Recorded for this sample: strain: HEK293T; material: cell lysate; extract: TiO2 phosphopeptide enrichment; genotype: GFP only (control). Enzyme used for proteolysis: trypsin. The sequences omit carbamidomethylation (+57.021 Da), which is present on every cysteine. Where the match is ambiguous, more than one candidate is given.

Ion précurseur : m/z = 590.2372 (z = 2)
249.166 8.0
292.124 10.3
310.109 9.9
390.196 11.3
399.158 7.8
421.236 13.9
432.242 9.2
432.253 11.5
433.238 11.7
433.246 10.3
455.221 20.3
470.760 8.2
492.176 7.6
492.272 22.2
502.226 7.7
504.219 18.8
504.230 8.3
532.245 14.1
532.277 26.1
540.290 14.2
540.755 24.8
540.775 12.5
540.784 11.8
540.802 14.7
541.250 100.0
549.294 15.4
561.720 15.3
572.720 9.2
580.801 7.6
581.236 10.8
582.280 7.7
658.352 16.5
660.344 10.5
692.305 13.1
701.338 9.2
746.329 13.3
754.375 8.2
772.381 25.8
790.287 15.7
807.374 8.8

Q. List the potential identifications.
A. GDHAS(+79.97)LENEK
Match probability: 99%

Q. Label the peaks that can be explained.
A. 390.196 [y(3)], 504.219 [y(8)++], 561.720 [y(9)++], 310.109 [b(3)], 790.287 [b(7)], 701.338 [y(6)-H3PO4], 772.381 [y(7)-H3PO4], 455.221 [y(8)-H3PO4++], 692.305 [b(7)-H3PO4], 541.250 [p-H3PO4++], 581.236 [p-H2O++]